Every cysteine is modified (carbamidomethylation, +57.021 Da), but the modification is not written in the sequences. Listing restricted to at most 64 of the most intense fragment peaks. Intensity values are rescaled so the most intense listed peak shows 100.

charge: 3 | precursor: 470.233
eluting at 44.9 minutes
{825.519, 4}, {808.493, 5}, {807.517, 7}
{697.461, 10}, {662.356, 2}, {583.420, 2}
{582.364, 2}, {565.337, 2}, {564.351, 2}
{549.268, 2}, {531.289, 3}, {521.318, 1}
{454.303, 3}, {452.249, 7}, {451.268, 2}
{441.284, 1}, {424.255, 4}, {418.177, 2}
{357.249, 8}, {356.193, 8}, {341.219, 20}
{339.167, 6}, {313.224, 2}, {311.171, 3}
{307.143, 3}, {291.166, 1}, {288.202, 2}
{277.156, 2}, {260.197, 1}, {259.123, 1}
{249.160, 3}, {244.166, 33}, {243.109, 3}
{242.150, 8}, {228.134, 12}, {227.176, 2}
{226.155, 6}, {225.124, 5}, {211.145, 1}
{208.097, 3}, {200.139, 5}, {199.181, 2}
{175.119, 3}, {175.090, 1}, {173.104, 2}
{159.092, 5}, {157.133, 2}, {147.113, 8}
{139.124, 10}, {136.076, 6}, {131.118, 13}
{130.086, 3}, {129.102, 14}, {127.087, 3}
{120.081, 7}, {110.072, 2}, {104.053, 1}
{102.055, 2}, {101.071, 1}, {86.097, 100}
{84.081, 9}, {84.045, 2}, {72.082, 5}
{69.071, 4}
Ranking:
#1 KTFGEEWNELR, tentative, 50%
#2 MQRMAEFRDPK, doubtful, 20%
The fragments do not clearly separate these candidates.
Observed mass: 1407.677 Da
Fragment assignments for the leading candidate: 84.045 imm E-18, 84.081 imm K-17, 86.097 imm L/I, 102.055 imm E, 120.081 imm F, 159.092 imm W, 175.119 y1, 288.202 y2, 531.289 y4
Likely interfering peptide: IQNILLPK, charge 2, m/z 469.81; its peaks: 147.113 y1, 242.150 b2, 244.166 y2, 356.193 b3, 357.249 y3, 582.364 b5, 583.420 y5, 697.461 y6, 825.519 y7

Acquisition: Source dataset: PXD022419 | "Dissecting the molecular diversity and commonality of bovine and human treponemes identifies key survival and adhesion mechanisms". Sample conditions: organism: Treponema phagedenis; material: cell pellet. Peptides were generated by digestion with trypsin. Spectrometer: Q Exactive.